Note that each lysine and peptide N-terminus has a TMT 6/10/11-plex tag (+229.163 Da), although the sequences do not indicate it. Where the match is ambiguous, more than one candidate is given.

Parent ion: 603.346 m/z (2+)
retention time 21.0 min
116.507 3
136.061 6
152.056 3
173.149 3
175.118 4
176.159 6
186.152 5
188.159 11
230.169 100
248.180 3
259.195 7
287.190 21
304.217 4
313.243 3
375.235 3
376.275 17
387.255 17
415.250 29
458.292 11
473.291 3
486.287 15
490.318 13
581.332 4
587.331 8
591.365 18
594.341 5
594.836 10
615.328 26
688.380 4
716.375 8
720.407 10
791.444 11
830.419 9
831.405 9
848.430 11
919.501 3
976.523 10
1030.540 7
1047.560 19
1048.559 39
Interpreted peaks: 376.275: y1 +K; 490.318: y2 +N; 591.365: y3 +T; 720.407: y4 +E; 791.444: y5 +A; 919.501: y6 +Q; 287.190: b1 +G; 415.250: b2 +Q; 486.287: b3 +A; 615.328: b4 +E; 716.375: b5 +T; 830.419: b6 +N; 473.291: y2-17; 259.195: a1; 387.255: a2; 458.292: a3; 587.331: a4; 688.380: a5; 594.341: precursor-18(2+); 594.836: precursor-17(2+); 230.169: intact tag
Likeliest peptide: GQAETNK 90%
Modifications: only the fixed ones; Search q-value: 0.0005; Measured neutral mass: 1204.677 Da; Order not fixed by the main ion series: none

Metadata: Peptides were generated by digestion with trypsin. Fragmentation type: HCD.